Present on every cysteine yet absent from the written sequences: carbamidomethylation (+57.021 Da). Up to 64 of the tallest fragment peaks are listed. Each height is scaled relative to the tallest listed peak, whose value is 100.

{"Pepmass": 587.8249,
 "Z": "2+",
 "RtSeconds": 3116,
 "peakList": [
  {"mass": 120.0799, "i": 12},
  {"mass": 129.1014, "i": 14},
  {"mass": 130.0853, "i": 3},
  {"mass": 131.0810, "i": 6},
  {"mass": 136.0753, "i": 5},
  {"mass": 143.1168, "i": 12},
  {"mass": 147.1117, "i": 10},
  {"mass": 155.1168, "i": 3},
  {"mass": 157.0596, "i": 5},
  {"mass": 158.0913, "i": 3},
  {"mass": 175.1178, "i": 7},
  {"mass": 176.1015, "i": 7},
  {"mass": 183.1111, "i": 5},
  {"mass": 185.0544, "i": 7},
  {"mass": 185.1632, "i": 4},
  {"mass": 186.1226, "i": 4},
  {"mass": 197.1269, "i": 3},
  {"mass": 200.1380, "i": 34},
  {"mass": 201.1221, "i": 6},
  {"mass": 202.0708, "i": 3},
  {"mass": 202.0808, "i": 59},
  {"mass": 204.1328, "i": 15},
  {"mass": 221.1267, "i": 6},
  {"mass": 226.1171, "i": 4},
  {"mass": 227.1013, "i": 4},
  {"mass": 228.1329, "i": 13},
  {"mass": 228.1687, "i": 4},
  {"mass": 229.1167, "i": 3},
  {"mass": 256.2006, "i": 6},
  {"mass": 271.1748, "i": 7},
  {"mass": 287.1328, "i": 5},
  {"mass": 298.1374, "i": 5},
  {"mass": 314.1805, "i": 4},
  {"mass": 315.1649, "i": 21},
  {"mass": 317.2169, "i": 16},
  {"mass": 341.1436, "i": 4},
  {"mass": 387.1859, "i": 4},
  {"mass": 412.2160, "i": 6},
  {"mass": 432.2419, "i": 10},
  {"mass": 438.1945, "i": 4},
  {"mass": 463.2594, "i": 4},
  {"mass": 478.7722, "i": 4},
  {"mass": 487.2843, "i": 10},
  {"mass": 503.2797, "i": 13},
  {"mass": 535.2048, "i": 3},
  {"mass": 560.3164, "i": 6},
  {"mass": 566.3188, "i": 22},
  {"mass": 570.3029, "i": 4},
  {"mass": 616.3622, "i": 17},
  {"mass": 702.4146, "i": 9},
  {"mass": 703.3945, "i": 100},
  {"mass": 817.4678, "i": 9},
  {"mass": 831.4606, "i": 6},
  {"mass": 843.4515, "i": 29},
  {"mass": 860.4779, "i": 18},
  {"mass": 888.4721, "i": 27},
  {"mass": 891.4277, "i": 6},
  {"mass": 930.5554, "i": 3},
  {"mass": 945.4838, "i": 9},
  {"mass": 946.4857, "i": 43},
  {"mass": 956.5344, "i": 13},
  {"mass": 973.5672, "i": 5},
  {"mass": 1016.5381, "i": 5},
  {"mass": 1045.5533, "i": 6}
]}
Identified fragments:
y1-H2O: 129.10
y1-NH3: 130.09
y1: 147.11
internal-SL-H2O: 183.11
b2-NH3: 185.05
y2-H2O: 186.12
internal-NL-CO: 200.14
internal-SL: 201.12
b2: 202.08
y2: 204.13
internal-NL: 228.13
internal-DI: 229.12
internal-LR(cit): 271.17
b3-NH3: 298.14
b3: 315.16
y3: 317.22
internal-SLAD: 387.19
y4: 432.24
y9-NH3(2+): 478.77
y9(2+): 487.28
y5: 503.28
y6: 616.36
y7: 703.39
y8-NH3: 843.45
y8: 860.48
y9-NH3: 956.53
y9: 973.57
First choice: SNLR(cit)SLADIGK
P(correct): 90%
Alternatives: none found
Modified residues: citrullination on R4 | Chemical formula: C49H87N15O18 | Source protein: Electrogenic sodium bicarbonate cotransporter 1 (SLC4A4, Q9Y6R1) | Precursor neutral mass: 1173.635 Da

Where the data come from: Derived from Homo sapiens. The digest was prepared with trypsin. The fragmentation method was HCD, and the measurements were made on Orbitrap Fusion Lumos.